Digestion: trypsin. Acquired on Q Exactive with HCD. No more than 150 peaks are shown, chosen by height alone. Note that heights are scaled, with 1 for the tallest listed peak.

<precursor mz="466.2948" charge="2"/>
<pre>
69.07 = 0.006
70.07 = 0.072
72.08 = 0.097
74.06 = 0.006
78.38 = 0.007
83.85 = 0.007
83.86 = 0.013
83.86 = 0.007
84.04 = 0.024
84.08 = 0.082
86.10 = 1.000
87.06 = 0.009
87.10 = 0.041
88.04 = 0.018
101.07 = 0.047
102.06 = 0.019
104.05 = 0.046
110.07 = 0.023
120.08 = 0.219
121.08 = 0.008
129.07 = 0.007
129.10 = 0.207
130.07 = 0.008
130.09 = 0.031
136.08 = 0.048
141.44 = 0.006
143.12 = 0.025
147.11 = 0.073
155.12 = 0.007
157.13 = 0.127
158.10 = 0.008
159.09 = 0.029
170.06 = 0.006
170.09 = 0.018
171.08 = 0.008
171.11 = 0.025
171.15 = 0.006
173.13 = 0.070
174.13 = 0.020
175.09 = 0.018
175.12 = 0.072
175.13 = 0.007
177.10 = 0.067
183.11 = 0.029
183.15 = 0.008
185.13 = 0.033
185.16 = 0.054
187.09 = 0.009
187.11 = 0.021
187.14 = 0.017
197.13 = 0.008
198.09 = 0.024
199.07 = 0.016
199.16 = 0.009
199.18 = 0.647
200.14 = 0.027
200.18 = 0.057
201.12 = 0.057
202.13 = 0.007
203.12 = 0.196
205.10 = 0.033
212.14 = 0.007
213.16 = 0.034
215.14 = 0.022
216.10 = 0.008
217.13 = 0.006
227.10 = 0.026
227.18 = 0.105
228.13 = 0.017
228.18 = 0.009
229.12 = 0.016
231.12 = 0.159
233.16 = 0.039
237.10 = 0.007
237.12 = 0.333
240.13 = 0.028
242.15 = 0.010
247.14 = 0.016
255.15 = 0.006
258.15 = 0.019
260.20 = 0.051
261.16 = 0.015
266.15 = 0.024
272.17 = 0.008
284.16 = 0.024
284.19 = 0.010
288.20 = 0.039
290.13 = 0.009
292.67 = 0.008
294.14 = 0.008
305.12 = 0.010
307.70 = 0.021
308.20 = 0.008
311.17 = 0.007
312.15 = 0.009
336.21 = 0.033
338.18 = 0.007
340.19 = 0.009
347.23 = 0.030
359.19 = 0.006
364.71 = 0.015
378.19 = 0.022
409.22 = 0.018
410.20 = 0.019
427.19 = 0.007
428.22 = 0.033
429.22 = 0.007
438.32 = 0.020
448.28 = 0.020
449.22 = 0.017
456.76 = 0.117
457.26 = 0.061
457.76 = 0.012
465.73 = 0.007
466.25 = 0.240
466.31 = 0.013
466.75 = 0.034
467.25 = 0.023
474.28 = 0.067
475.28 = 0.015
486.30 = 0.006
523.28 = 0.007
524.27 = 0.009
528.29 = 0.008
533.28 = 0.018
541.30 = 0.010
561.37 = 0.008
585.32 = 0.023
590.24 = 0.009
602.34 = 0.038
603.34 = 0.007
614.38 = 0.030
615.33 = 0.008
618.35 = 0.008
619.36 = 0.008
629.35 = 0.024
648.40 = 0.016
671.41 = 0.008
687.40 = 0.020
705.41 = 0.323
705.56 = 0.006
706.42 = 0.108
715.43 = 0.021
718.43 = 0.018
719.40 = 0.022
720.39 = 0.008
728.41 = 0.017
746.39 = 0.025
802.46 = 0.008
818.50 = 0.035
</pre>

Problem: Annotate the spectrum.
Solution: y1 +K = 147.11, y2 +I = 260.20, y3 +S = 347.23, y4 +T = 448.28, y6 +SL = 648.40, y7 +G = 705.41, y8 +I = 818.50, b2 +LI = 227.18, b3 +G = 284.19, y1-H2O = 129.10, y1-NH3 = 130.09, y7-H2O = 687.40, a2 = 199.18, internal IG-CO = 143.12, internal IG = 171.11, internal SL-CO = 173.13, internal SL-H2O = 183.11, internal LT-CO = 187.14, internal LT-H2O = 197.13, internal SL = 201.12, internal LT = 215.14, internal IGS-H2O = 240.13, internal IGS = 258.15, internal GSLT = 359.19, imm(T) = 74.06, imm(K-NH3) = 84.08, imm(L/I) = 86.10, imm(L/I)+i = 87.10, internal SL-CO+i = 174.13, internal SL-CO+2i = 175.13, a2+i = 200.18, internal SL+i = 202.13, b2+i = 228.18, y7+i = 706.42

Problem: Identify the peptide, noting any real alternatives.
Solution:
1. LIGSLTSIK - very strong